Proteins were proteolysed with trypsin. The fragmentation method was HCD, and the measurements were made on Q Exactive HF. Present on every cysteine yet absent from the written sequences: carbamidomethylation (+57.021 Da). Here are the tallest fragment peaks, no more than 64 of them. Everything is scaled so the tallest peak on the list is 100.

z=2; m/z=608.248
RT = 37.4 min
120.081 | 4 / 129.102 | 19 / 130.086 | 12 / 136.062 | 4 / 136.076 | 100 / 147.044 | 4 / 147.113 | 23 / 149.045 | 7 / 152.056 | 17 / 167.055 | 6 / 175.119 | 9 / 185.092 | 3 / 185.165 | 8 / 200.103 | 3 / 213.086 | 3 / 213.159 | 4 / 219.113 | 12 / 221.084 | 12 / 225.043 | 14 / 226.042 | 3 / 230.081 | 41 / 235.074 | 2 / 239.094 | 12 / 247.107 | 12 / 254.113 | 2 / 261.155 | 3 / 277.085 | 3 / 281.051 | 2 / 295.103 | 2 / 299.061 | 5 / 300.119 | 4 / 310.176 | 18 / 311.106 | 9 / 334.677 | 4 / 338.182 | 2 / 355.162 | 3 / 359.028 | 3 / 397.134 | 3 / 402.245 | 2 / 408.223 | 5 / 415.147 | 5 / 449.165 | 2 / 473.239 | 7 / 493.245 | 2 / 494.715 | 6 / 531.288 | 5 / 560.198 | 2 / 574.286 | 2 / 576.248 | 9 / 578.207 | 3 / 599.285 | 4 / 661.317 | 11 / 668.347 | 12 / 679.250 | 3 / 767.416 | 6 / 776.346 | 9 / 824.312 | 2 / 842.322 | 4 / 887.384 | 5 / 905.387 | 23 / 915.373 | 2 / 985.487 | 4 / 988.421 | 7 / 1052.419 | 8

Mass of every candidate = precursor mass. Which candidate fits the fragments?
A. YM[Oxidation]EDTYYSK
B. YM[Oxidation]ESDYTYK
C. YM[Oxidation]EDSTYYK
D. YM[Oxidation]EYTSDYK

(C)
Count of matched b and y ions: 6 for A, 7 for B, 9 for C and 6 for D.

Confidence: confident
Fragment annotation:
m/z 129.102: y1-H2O
m/z 130.086: y1-NH3
m/z 136.076: imm. Y
m/z 147.113: y1
m/z 247.107: b2-CH4SO
m/z 277.085: internal M[Oxidation]E
m/z 310.176: y2
m/z 311.106: b2
m/z 473.239: y3
m/z 574.286: y4
m/z 576.248: parent-CH4SO 2+
m/z 578.207: b5-CH4SO
m/z 661.317: y5
m/z 776.346: y6
m/z 842.322: b7-CH4SO
m/z 887.384: y7-H2O
m/z 905.387: y7
m/z 988.421: y8-CH4SO
m/z 1052.419: y8
Looks chimeric with: ETSMVHELNR/2 at m/z 608.29, with y1 175.119, y3 402.245, y4 531.288, y5 668.347, y6 767.416, y8 985.487